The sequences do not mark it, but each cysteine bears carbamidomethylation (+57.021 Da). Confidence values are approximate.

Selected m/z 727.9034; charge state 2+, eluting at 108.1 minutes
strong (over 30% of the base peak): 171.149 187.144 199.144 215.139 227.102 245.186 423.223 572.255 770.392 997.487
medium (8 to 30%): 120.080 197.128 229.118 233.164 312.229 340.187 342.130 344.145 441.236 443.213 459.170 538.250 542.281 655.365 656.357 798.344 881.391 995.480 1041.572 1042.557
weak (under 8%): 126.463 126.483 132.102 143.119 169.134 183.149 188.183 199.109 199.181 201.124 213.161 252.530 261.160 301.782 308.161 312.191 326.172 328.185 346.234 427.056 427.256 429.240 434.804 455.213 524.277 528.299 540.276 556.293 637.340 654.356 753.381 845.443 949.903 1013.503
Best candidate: VVLDDIDPEITLL (almost certain)
Modifications: none; Chemical formula: C66H111N13O23; Precursor mass error: +0.5 ppm; Share of listed intensity explained: 46%; Bond coverage: 9 of 12; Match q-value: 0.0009; Protein: xanthine dehydrogenase (SMACR_04084, A0A8S8ZLZ7); Species: Sordaria macrospora; Measured neutral mass: 1453.792 Da; Termini: one end was not made by the enzyme
Fragment annotation: 132.102 y1, 171.149 a2, 199.144 b2, 245.186 y2, 312.229 b3, 326.172 internal-IDP, 328.185 internal-VLD, 340.187 internal-PEI, 342.130 internal-DPE, 344.145 internal-LDD, 346.234 y3, 427.256 b4, 441.236 internal-PEIT, 443.213 internal-VLDD, 455.213 internal-IDPE, 459.170 internal-DDID, 524.277 b5-H2O, 542.281 b5, 655.365 b6, 770.392 b7

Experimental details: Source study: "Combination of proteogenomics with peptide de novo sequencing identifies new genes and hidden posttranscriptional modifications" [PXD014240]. The sample derives from Sordaria macrospora. Sample details: strain: R19027 (wild type); genotype: wild type; genome: PRJNA391581; material: mycelium; time: 7 days; medium: BMM liquid medium; method: trypsin digestion, pH 8. The peptides come from proteins digested with trypsin.